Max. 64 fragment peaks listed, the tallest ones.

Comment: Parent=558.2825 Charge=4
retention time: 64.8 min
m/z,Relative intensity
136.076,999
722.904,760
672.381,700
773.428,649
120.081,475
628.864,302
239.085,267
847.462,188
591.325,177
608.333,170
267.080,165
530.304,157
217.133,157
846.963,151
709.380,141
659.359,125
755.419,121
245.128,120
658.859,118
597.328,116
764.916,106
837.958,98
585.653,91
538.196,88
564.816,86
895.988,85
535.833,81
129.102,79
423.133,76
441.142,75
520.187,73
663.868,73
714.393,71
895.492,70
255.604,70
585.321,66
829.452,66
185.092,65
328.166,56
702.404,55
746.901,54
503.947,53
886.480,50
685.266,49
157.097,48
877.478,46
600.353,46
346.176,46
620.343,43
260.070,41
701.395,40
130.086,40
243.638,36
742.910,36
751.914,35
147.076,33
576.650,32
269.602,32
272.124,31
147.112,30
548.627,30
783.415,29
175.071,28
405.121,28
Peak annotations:
| m/z | ion |
|---|---|
| 147.112 | y1 |
| 702.404 | y5 |
| 535.833 | y8^2 |
| 600.353 | y9^2 |
| 628.864 | y10^2 |
| 672.381 | y11^2 |
| 722.904 | y12^2 |
| 773.428 | y13^2 |
| 846.963 | y14^2 |
| 895.492 | y15^2 |
| 597.328 | y15^3 |
| 267.080 | b2 |
| 441.142 | b4 |
| 538.196 | b5 |
| 685.266 | b6 |
| 129.102 | y1-H2O |
| 130.086 | y1-NH3 |
| 147.076 | y2-NH3^2 |
| 663.868 | y11-NH3^2 |
| 714.393 | y12-NH3^2 |
| 764.916 | y13-NH3^2 |
| 837.958 | y14-H2O^2 |
| 886.480 | y15-H2O^2 |
| 423.133 | b4-H2O |
| 520.187 | b5-H2O |
| 239.085 | a2 |
| 157.097 | int SP-CO |
| 175.071 | int SS |
| 185.092 | int SP |
| 217.133 | int PF-CO |
| 245.128 | int PF |
| 272.124 | int SSP |
| 328.166 | int PFT-H2O |
| 346.176 | int PFT |
| 120.081 | Imm-F |
| 136.076 | Imm-Y |
| 847.462 | y14^2 M+1 |
| 895.988 | y15^2 M+1 |
Interpretation: YCSSPFTTSGELVRHVRYK (secure, 99%)
Chemical formula: C99H152N28O29S
Monoisotopic mass: 2229.1001 Da
Precursor error: +0.4 ppm
Intensity explained: 77%
Protein: Transcriptional repressor CTCFL-like (LOC113503682, A0A7E5WLA4)
Observed mass: 2229.101 Da

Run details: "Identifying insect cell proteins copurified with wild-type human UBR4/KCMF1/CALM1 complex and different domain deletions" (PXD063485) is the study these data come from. The sample under study is from Trichoplusia ni. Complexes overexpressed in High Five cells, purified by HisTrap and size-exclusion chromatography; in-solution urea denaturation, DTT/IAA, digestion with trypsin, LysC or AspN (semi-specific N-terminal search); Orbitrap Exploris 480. The sample: strain: High Five cells; material: purified recombinant human UBR4/KCMF1/CALM1 complex with copurified insect proteins; extract: HisTrap affinity and size-exclusion purification. Digestion was done with trypsin. Instrument and fragmentation method: Orbitrap Exploris 480, HCD.